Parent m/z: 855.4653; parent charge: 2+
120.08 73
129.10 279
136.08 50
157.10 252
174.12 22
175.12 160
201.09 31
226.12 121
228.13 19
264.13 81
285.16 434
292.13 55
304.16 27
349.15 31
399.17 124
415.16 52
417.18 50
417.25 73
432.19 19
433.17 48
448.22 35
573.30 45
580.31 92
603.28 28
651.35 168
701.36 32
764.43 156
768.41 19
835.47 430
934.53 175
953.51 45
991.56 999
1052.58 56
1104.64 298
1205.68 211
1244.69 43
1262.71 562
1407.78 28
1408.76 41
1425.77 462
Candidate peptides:
1. GVQYGTLGVALAYLER (near certain, 99%)
Chemical formula: C78H124N20O23 | Calculated monoisotopic mass: 1708.9148 Da | Mass error: +0.7 ppm | Intensity explained: 87% | Backbone bonds with an ion: 14 of 15 | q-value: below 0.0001 | From protein: Uncharacterized protein (NVIE_016780, A0A060HS08) | Residues whose order the peaks leave open: G1-V2
Ion assignments: a2 at 129.10; imm(Y) at 136.08; b2 at 157.10; y1 at 175.12; int(VQ) at 228.13; int(QY-28) at 264.13; b3 at 285.16; int(QY) at 292.13; y2 at 304.16; int(QYG) at 349.15; y3 at 417.25; b4 at 448.22; y4 at 580.31; y5 at 651.35; b7-18 at 701.36; y6 at 764.43; y14-18^2+ at 768.41; y7 at 835.47; y8 at 934.53; y9 at 991.56; y10 at 1104.64; y11 at 1205.68; y12 at 1262.71; y13-18 at 1407.78; y13-17 at 1408.76; y13 at 1425.77

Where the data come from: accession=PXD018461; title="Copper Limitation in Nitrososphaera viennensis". Source species: Nitrososphaera viennensis EN76. Sample details: strain: EN76; material: cells; treatment: copper limitation (TETA chelator); time: 13 days; extract: TRIzol protein extract. The proteins underwent trypsin digestion. The mass spectrometer was Q Exactive Plus. Peaks come from MaxQuant's processed lists, in which most multiply charged fragments are given as 1+.